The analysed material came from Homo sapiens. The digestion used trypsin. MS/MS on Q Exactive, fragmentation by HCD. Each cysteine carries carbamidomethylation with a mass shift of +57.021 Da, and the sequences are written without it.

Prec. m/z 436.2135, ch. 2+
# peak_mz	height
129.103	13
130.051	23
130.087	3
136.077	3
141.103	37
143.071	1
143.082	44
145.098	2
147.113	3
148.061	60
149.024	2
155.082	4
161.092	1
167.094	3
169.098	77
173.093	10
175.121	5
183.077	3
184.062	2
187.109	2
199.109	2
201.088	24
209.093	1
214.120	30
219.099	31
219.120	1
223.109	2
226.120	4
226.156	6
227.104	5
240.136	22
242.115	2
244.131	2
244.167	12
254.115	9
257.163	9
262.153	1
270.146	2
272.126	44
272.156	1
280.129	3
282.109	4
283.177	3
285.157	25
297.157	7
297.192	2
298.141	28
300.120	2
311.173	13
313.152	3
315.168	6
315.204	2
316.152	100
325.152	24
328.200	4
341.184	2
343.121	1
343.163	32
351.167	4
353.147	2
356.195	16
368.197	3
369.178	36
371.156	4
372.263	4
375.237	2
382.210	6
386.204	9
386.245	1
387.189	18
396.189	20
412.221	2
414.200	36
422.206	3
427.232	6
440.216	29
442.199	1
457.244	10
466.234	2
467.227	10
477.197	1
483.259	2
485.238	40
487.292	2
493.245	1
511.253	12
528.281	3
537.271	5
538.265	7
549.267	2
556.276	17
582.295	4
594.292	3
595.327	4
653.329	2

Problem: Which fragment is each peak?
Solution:
mz,ion
148.061,y1
219.099,y2
316.152,y3
387.189,y4
143.082,b2
272.126,b3
343.163,b4
414.200,b5
485.238,b6
556.276,b7
653.329,b8
130.051,y1-18
201.088,y2-18
298.141,y3-18
369.178,y4-18
440.216,y5-18
511.253,y6-18
582.295,y7-18
254.115,b3-18
325.152,b4-18
396.189,b5-18
467.227,b6-18
538.265,b7-18
244.131,a3
315.168,a4
386.204,a5
457.244,a6
528.281,a7
141.103,AP-28 internal
169.098,AP internal
214.120,AAA internal
240.136,AAP internal
285.157,AAAA internal
311.173,AAAP internal

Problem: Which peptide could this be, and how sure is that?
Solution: AAEAAAAPAE
Assignment confidence: 99%
Also possible: nothing close